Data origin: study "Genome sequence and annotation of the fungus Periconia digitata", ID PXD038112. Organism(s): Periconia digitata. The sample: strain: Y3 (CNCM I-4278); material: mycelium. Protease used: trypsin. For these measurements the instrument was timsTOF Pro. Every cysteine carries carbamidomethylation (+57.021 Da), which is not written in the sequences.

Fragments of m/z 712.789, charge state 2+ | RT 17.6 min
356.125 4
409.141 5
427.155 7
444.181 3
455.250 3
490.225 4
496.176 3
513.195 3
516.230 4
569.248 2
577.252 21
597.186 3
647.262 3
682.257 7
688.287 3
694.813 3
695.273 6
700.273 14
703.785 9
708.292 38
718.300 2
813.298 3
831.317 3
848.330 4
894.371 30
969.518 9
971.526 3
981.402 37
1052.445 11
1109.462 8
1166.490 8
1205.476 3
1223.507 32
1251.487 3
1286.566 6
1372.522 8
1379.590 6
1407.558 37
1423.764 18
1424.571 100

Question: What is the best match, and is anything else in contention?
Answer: SNGGGASWMSEADR
Assignment confidence: secure, 99%

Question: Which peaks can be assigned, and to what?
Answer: 490.23 [y4+], 577.25 [y5+], 708.29 [y6+], 894.37 [y7+], 981.40 [y8+], 1052.45 [y9+], 1109.46 [y10+], 1166.49 [y11+], 1223.51 [y12+], 444.18 [b6+], 848.33 [b9+], 1205.48 [y12-H2O+], 427.16 [b6-NH3+], 513.20 [b7-H2O+], 700.27 [b8-NH3+], 831.32 [b9-NH3+], 703.79 [parent-H2O++], 1424.57 [parent+]

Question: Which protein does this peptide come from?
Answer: SAP domain-containing protein (PDIGIT_LOCUS9185, A0A9W4XPK5), residues 256 to 269.

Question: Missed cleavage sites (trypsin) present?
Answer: Count: 0.

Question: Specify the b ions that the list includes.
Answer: b6 and b9.

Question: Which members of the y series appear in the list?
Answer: y4, y5, y6, y7, y8, y9, y10, y11 and y12.